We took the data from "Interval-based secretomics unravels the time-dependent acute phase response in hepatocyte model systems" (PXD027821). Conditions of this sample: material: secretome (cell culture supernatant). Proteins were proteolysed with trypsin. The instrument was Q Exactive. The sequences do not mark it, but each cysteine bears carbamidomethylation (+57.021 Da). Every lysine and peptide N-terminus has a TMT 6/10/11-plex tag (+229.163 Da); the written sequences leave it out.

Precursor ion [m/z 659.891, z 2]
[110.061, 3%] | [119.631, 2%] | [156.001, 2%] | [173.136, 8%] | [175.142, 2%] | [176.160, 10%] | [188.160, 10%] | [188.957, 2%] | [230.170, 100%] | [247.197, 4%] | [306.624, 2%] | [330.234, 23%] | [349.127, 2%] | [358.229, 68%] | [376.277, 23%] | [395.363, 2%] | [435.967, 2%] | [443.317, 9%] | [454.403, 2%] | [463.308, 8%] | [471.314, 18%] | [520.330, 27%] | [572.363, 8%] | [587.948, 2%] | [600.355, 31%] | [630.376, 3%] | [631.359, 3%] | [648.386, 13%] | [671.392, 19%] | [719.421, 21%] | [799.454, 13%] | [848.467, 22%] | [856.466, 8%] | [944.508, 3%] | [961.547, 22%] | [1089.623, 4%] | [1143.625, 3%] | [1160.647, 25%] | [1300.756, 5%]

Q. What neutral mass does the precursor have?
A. A neutral mass of 1317.767 Da follows from (m/z − 1.00728) × 2.

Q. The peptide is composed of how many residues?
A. It has 8 residues.

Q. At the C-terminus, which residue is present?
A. K, that is, lysine.

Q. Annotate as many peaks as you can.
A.
376.277,y_1 +K
463.308,y_2 +S
520.330,y_3 +G
648.386,y_4 +Q
719.421,y_5 +A
848.467,y_6 +E
961.547,y_7 +I
358.229,b_1 +Q
471.314,b_2 +I
600.355,b_3 +E
671.392,b_4 +A
799.454,b_5 +Q
856.466,b_6 +G
630.376,y_4-H2O
631.359,y_4-NH3
330.234,a_1
443.317,a_2
572.363,a_3
230.170,intact tag

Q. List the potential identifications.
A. QIEAQGSK
P(correct): 99%
Runners-up: none in contention